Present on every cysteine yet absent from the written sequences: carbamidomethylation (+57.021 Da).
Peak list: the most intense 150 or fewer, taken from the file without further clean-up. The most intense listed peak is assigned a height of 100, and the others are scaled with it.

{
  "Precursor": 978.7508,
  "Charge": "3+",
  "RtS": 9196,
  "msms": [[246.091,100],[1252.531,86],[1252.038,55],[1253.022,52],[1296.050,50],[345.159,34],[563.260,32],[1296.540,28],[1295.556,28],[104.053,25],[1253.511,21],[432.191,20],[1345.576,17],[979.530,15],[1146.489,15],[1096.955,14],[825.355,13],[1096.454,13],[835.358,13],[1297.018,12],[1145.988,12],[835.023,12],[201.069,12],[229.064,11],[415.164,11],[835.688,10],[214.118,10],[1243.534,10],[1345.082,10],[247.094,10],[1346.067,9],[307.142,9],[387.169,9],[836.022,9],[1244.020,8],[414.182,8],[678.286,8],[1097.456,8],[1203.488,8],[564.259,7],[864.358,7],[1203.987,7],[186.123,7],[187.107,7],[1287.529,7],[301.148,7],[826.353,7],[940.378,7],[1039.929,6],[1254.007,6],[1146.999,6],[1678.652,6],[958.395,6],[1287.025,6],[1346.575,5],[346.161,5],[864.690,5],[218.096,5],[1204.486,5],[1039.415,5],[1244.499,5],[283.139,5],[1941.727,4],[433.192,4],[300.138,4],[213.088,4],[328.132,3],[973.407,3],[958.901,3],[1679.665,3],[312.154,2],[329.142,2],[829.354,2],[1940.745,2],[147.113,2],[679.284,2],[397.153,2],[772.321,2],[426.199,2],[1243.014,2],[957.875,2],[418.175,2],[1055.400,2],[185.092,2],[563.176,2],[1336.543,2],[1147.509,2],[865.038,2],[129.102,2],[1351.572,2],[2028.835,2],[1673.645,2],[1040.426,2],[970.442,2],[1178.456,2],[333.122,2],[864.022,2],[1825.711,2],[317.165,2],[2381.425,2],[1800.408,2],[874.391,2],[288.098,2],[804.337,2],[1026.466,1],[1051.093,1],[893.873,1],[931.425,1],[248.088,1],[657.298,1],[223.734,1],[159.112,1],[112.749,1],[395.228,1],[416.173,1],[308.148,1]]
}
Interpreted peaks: b2 at 246.091, y21++ 13C at 1252.531, y21++ at 1252.038, y21++ 13C2 at 1253.022, y22++ 13C at 1296.050, b3 at 345.159, y5 at 563.260, y22++ at 1295.556, immonium M at 104.053, b4 at 432.191, y23++ 13C at 1345.576, y19++ 13C at 1146.489, y18++ 13C at 1096.955, y7 at 825.355, y18++ at 1096.454, y19++ at 1145.988, b2-NH3 at 229.064, b4-NH3 at 415.164, int(NV) at 214.118, y23++ at 1345.082, b2 13C at 247.094, y23++ 13C2 at 1346.067, y2 at 307.142, b4-H2O at 414.182, y6 at 678.286, y18++ 13C2 at 1097.456, y20++ at 1203.488, y5 13C at 564.259, y20++ 13C at 1203.987, int(NV-CO) at 186.123, int(VS) at 187.107, y22-NH3++ 13C at 1287.529, int(NVS) at 301.148, y7 13C at 826.353, y8 at 940.378, y19++ 13C2 at 1146.999, y22-NH3++ at 1287.025, y23++ 13C3 at 1346.575, b3 13C at 346.161, a2 at 218.096, y20++ 13C2 at 1204.486, int(NVS-H2O) at 283.139, b4 13C at 433.192, int(PD) at 213.088, b3-NH3 at 328.132, int(PDV) at 312.154, y1 at 147.113, y6 13C at 679.284, y13++ at 772.321, int(PDVN) at 426.199, y21-H2O++ at 1243.014, y3-NH3 at 418.175, y9 at 1055.400, int(SP) at 185.092, y19++ 13C3 at 1147.509, y1-H2O at 129.102, a3 at 317.165, b16-H2O++ at 931.425, int(VS-CO) at 159.112, y2 13C at 308.148
Suggested sequence: MNVSPDVNYEELARCTDDFN[+0.9840]GAQCK, 99%
Modifications: deamidation on N20 | Molecular formula: C120H184N34O46S3 | Calculated mass: 2933.2266 Da | Precursor error: +1.3 ppm | Intensity explained: 74% | Cleavages seen: 14 of 24 | Residues the ladder does not order: M1-N2, N8-L12, A13-T16, G21-Q23

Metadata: Sample organism: Homo sapiens. Experimental condition: material: colorectal tissue, microdissected cells (FFPE); clinical group: cancer. Protease used: trypsin. Fragmentation by HCD.